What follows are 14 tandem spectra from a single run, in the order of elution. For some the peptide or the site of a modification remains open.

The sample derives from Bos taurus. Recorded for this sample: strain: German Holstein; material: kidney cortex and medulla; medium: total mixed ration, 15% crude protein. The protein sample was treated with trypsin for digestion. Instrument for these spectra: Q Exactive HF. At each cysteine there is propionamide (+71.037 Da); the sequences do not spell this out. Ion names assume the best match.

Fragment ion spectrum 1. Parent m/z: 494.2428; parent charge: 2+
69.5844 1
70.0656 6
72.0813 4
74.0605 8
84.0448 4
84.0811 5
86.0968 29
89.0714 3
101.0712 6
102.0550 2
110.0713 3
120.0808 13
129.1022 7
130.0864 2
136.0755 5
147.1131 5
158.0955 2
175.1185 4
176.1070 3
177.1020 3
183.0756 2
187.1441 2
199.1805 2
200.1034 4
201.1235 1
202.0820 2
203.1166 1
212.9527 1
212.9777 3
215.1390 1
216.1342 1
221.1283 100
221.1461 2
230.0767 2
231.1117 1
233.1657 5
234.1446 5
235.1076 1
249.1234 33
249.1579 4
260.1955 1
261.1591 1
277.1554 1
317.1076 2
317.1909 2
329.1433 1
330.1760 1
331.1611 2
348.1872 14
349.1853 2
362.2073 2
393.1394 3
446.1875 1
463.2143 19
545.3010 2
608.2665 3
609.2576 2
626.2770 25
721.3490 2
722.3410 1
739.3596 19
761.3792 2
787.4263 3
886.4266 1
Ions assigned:
ion	m/z
a1	74.0605
K-17 immonium	84.0811
L/I immonium	86.0968
F immonium	120.0808
y1-18	129.1022
y1-17	130.0864
Y immonium	136.0755
y1	147.1131
int. NS	202.0820
y2-18	216.1342
a2	221.1283
int. N[Deamidated]N	230.0767
b2-18	231.1117
int. FI-28	233.1657
y2	234.1446
b2	249.1234
int. IY-28	249.1579
int. FI	261.1591
int. IY	277.1554
int. N[Deamidated]NS	317.1076
y3-18	330.1760
y3-17	331.1611
y3	348.1872
b3	362.2073
int. YN[Deamidated]N	393.1394
y4-17	446.1875
y4	463.2143
y5-18	608.2665
y5	626.2770
y6-18	721.3490
y6-17	722.3410
y6	739.3596
y7	886.4266
Sequences that fit:
  TFIYN[Deamidated]NSK	confident
Precursor mass error: +0.1 ppm | Share of listed intensity explained: 80% | Bonds covered: 7 of 7 | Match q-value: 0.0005 | Residues whose order the peaks leave open: none

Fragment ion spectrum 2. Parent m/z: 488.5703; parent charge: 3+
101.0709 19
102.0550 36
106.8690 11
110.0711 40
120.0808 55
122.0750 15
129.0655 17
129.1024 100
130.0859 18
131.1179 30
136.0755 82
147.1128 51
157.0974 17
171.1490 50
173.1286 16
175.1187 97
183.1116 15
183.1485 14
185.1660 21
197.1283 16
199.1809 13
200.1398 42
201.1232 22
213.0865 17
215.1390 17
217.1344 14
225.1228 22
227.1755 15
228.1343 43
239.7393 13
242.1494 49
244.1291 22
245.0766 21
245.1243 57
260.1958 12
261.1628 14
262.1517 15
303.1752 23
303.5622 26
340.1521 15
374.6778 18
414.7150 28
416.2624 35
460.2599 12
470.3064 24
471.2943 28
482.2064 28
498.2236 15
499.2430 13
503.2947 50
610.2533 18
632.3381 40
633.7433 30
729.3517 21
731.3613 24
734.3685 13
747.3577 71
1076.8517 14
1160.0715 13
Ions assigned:
ion	m/z
Q immonium	101.0709
E immonium	102.0550
y1	175.1187
a2	200.1398
b2	228.1343
y2	303.1752
y3	416.2624
y4	503.2947
y5	632.3381
y6-18	729.3517
y6	747.3577
Sequences that fit:
  NINCSIDESLQR as its M+1 isotope	confident
Share of listed intensity explained: 28% | Bonds covered: 7 of 11 | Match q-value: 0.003 | Residues whose order the peaks leave open: N1-I2, N3-I6

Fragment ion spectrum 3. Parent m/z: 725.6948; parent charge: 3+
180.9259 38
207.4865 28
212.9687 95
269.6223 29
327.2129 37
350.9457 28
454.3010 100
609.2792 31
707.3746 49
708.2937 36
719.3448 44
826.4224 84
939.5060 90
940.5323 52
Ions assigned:
ion	m/z
y4	454.3010
b12-18(2+)	609.2792
b7	719.3448
y7	826.4224
y8	939.5060
Sequences that fit:
  KSESMGVESQTALEENPPLK as its M+1 isotope	possible

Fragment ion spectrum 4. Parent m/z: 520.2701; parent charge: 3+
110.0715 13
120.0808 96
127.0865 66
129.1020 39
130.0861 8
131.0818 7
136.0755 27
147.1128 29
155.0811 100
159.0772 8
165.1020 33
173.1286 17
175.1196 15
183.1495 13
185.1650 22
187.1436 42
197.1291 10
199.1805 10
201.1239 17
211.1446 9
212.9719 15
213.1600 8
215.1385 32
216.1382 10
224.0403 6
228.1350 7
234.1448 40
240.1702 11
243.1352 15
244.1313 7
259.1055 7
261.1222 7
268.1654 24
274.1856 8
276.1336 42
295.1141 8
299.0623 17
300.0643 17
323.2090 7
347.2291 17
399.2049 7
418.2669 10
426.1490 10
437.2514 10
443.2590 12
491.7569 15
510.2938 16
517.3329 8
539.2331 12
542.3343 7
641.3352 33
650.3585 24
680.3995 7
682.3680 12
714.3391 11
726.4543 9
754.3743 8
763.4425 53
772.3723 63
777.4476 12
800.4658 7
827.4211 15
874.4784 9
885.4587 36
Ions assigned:
ion	m/z
F immonium	120.0808
y1-18	129.1020
y1-17	130.0861
Y immonium	136.0755
y1	147.1128
y4-17(2+)	201.1239
a2	215.1385
y2-18	216.1382
y2	234.1448
b2	243.1352
y3	347.2291
y4	418.2669
y5	517.3329
y6	680.3995
y7	777.4476
Sequences that fit:
  LEM[Oxidation]DKFPYVALSK as its M+2 isotope	probable
Share of listed intensity explained: 29% | Bonds covered: 8 of 12 | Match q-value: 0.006 | Residues whose order the peaks leave open: L1-E2, M3-F6

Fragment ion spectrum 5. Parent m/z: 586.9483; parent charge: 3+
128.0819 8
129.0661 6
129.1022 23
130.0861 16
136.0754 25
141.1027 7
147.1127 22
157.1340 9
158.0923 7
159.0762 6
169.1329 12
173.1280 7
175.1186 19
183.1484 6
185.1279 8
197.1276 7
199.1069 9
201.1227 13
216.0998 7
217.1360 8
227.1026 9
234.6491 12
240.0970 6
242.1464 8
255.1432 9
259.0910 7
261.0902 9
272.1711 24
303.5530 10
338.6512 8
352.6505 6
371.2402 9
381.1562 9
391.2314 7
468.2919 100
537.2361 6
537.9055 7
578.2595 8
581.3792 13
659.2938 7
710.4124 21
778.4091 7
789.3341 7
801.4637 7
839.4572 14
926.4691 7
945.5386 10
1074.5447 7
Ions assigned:
ion	m/z
int. IA-28	157.1340
y1-17	158.0923
int. PV-28	169.1329
y1	175.1186
int. IA	185.1279
int. PV	197.1276
b2	216.0998
y4(2+)	234.6491
y2-17	255.1432
int. EE	259.0910
int. EM	261.0902
y2	272.1711
y3	371.2402
y4	468.2919
y5	581.3792
b7	659.2938
y6	710.4124
y7	839.4572
Sequences that fit:
  SQDSGIAEMEELPVPR as its M+1 isotope	confident
Share of listed intensity explained: 51% | Bonds covered: 9 of 15 | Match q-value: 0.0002 | Residues whose order the peaks leave open: S1-Q2, D3-A7, E8-M9

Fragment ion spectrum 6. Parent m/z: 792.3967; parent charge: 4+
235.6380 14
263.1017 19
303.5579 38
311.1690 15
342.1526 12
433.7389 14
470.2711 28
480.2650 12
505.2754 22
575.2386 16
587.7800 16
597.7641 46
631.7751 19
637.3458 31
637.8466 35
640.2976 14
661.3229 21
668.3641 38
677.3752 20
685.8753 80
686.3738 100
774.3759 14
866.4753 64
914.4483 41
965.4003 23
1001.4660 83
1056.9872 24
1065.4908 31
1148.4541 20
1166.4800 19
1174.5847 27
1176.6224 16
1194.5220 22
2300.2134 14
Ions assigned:
ion	m/z
y4(2+)	235.6380
int. PAAA	311.1690
y8(2+)	433.7389
y4	470.2711
int. PPPAAA	505.2754
b6	575.2386
y13(2+)	637.3458
y13(2+) isotope	637.8466
y6	668.3641
y14-17(2+)	677.3752
y14(2+)	685.8753
y14(2+) isotope	686.3738
y8	866.4753
b10	965.4003
b13-18	1148.4541
b13	1166.4800
y12	1176.6224
Sequences that fit:
  SPGAFDM[Oxidation]SGVGGSLAEAVGSPPPAAAPTPTPPTR as its M+3 isotope	likely
  SP[Oxidation]GAFDMSGVGGSLAEAVGSPPPAAAPTPTPPTR as its M+3 isotope	unlikely

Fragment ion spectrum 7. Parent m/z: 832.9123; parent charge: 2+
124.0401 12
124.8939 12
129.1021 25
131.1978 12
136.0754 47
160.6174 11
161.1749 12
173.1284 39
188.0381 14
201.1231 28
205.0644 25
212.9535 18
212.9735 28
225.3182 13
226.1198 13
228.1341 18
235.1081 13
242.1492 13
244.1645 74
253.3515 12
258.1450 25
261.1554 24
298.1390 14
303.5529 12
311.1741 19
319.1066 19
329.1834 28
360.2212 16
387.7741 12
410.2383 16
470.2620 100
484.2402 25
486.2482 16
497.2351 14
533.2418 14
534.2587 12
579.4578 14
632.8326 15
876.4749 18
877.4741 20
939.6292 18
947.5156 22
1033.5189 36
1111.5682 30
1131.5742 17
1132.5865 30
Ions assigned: none made
Sequences that fit: none found

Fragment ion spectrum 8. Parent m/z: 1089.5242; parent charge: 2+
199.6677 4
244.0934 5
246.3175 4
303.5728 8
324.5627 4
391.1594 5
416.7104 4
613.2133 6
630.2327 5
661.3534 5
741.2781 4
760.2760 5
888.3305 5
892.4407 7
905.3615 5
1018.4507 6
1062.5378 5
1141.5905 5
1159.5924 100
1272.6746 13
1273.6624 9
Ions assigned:
ion	m/z
int. EN	244.0934
int. NEF	391.1594
b6-17	613.2133
b6	630.2327
y6	661.3534
b7-17	760.2760
b8-17	888.3305
y9	892.4407
b8	905.3615
b9	1018.4507
y11	1062.5378
y12-18	1141.5905
y12	1159.5924
y13	1272.6746
Sequences that fit:
  AEGENEFQIPGISGSASDQLK as its M+1 isotope	probable
Share of listed intensity explained: 83% | Bonds covered: 6 of 20 | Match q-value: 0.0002 | Residues whose order the peaks leave open: A1-E6, F7-Q8, G11-I12, S13-S15, A16-K21

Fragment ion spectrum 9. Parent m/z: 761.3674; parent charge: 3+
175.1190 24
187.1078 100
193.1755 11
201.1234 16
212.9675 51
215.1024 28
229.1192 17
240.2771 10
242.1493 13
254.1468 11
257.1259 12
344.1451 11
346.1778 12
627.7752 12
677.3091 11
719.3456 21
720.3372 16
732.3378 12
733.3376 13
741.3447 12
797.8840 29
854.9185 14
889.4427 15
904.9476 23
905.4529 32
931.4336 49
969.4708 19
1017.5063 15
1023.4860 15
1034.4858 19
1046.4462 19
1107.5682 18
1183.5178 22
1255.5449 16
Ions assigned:
ion	m/z
y1	175.1190
a2	187.1078
int. VE-28	201.1234
b2	215.1024
int. VE	229.1192
int. LQ	242.1493
b3	344.1451
y11(2+)	627.7752
y12(2+)	677.3091
y6	719.3456
y13-18(2+)	732.3378
y13(2+)	741.3447
y14(2+)	797.8840
y16(2+)	904.9476
y16(2+) isotope	905.4529
y8	931.4336
y17(2+)	969.4708
y9	1046.4462
y10	1183.5178
Sequences that fit:
  DVEETLLQVAHDPDCGDVVR as its M+1 isotope	confident
Share of listed intensity explained: 66% | Bonds covered: 12 of 19 | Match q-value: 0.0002 | Residues whose order the peaks leave open: D1-V2, T5-L6, P13-D14, C15-V19

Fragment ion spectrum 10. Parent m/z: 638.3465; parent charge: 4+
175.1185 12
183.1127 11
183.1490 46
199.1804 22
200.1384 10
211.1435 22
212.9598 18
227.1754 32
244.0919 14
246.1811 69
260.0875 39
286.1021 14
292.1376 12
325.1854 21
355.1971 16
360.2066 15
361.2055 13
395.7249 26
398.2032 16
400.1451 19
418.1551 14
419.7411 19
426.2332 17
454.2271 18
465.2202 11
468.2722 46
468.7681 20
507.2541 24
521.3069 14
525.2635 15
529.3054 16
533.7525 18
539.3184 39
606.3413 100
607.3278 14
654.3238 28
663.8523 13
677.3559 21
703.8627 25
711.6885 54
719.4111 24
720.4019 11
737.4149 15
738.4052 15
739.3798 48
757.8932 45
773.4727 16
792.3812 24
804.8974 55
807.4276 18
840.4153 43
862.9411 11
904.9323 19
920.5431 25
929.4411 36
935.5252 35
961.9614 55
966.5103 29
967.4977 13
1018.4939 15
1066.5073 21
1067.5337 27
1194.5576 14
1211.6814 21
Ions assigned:
ion	m/z
y2	246.1811
int. PGH	292.1376
b4	355.1971
y3	361.2055
int. PTAQ	398.2032
b5	426.2332
b6-18	521.3069
y9(2+)	529.3054
b6	539.3184
y11(2+)	606.3413
y12(2+)	663.8523
b8-18	719.4111
b8	737.4149
y14(2+)	757.8932
y7	773.4727
y15(2+)	807.4276
y16-17(2+)	862.9411
y8	920.5431
y11	1211.6814
Sequences that fit:
  APSVALPTAQVSTDPGHFSVLLDVK as its M+1 isotope	confident
Share of listed intensity explained: 31% | Bonds covered: 13 of 24 | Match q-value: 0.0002 | Residues whose order the peaks leave open: A1-V4, P7-T8, A9-Q10, S12-T13, P15-G16, S19-L22, V24-K25

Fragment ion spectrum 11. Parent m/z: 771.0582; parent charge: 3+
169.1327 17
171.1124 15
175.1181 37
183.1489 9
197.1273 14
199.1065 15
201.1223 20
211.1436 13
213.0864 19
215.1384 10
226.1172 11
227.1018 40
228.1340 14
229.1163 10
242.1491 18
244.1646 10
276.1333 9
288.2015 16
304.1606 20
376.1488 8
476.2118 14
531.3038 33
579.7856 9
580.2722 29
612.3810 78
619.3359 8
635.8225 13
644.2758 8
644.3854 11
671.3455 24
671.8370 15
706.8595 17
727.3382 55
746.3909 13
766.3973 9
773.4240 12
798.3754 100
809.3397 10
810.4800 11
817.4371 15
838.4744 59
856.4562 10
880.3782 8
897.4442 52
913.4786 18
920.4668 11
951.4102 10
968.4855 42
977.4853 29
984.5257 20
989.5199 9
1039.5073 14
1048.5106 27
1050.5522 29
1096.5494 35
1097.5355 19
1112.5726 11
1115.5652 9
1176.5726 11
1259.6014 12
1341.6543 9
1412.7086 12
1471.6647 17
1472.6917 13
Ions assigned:
ion	m/z
int. AV	171.1124
y1	175.1181
int. TL-18	197.1273
int. PE-28	199.1065
int. PD	213.0864
int. TL	215.1384
int. QP	226.1172
int. PE	227.1018
int. LQ	242.1491
y2	304.1606
int. PDY	376.1488
y4	580.2722
b5	612.3810
b11(2+)	635.8225
b12(2+)	671.3455
b13(2+)	706.8595
y5	727.3382
y6	798.3754
a7	810.4800
b7	838.4744
y7	897.4442
y8	968.4855
y9	1039.5073
b9	1050.5522
y11	1259.6014
b13	1412.7086
Sequences that fit:
  IRTLQPEPDYGAAVAFFEER as its M+2 isotope	confident
Share of listed intensity explained: 58% | Bonds covered: 11 of 19 | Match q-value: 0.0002 | Residues whose order the peaks leave open: I1-Q5, P6-E7, P8-D9, Y10-G11, F17-E18

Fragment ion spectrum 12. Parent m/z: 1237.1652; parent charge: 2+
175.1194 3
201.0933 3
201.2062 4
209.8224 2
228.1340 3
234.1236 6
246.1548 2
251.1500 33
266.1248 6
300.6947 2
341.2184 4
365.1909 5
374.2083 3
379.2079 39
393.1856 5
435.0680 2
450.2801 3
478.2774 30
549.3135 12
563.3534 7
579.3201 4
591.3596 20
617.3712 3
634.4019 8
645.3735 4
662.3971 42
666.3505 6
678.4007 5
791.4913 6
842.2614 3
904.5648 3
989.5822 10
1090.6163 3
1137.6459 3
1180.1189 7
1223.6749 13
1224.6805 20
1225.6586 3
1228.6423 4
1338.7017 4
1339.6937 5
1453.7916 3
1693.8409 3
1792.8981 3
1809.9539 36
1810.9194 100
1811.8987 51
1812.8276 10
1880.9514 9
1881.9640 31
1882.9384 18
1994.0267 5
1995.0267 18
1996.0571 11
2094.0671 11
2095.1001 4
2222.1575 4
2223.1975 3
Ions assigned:
ion	m/z
y1	175.1194
y2	246.1548
b2	251.1500
int. QVL	341.2184
int. HQV	365.1909
b3	379.2079
a4	450.2801
b4	478.2774
y5	579.3201
b5	591.3596
a6	634.4019
b6-17	645.3735
b6	662.3971
y6	666.3505
y9	989.5822
y11	1223.6749
y11 isotope	1224.6805
y12	1338.7017
y12 isotope	1339.6937
y16-17	1792.8981
y17	1880.9514
y17 isotope	1881.9640
y18	1994.0267
y18 isotope	1995.0267
Sequences that fit:
  IHQVLAPSCLDSFPLLSAYVAR as its M+2 isotope	confident
Share of listed intensity explained: 48% | Bonds covered: 12 of 21 | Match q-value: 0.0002 | Residues whose order the peaks leave open: I1-H2, P7-L10, S12-F13, P14-L16, A18-V20

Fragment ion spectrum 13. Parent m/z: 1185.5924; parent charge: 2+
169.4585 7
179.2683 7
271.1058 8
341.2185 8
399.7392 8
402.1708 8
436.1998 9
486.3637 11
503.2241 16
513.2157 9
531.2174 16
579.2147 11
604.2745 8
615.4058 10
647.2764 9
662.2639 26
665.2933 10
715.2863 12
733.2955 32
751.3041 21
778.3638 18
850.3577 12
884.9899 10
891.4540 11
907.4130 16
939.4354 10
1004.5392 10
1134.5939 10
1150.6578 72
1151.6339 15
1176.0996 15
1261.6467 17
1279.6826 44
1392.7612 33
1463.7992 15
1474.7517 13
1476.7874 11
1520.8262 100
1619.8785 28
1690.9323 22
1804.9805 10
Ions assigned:
ion	m/z
int. VGAI	341.2185
y4	486.3637
b6-18	531.2174
y5	615.4058
b7-18	662.2639
int. PQFYE	665.2933
b8-18	733.2955
b8	751.3041
b9	850.3577
y18-18(2+)	1004.5392
y9	1150.6578
y10	1279.6826
y11	1392.7612
y12	1463.7992
y13	1520.8262
y14	1619.8785
y15	1690.9323
Sequences that fit:
  TADGGFMAVGAIEPQFYELLIK	probable
Precursor mass error: -11.6 ppm | Share of listed intensity explained: 64% | Bonds covered: 9 of 21 | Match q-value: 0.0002 | Residues whose order the peaks leave open: T1-M7, P14-Y17, L19-K22

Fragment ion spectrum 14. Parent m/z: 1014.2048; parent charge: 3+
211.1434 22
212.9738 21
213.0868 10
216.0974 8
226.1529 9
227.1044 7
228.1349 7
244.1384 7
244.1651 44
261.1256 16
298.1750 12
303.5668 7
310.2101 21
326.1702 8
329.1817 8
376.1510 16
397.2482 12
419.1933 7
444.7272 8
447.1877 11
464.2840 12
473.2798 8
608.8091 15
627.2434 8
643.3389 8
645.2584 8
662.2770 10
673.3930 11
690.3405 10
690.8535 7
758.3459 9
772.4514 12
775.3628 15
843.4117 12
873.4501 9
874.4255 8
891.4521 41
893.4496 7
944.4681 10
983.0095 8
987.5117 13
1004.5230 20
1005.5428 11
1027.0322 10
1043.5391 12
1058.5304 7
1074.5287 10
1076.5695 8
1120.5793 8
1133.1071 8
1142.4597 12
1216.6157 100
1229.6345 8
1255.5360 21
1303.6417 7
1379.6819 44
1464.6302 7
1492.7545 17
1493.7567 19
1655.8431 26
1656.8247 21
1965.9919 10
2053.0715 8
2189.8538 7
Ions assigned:
ion	m/z
int. PL	211.1434
int. PD	213.0868
int. TN	216.0974
int. PK	226.1529
int. NI	228.1349
b2	261.1256
int. SPL	298.1750
int. PLV	310.2101
int. PDI	326.1702
int. TNI	329.1817
b3	376.1510
a4	419.1933
b4	447.1877
y11(2+)	608.8091
b6-17	645.2584
b6	662.2770
y12(2+)	690.3405
b7-17	758.3459
b7	775.3628
y8-18	873.4501
y8-17	874.4255
y8	891.4521
y17(2+)	983.0095
b9	987.5117
y9	1004.5230
b10	1074.5287
y11	1216.6157
y12	1379.6819
y13	1492.7545
y13 isotope	1493.7567
y14	1655.8431
Sequences that fit:
  IM[Oxidation]DATNILVSPLVYLYPDIPKEDAFGK as its M+2 isotope	confident
Share of listed intensity explained: 59% | Bonds covered: 13 of 26 | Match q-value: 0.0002 | Residues whose order the peaks leave open: I1-M2, T5-N6, L8-V9, P11-V13, P17-D18, P20-K27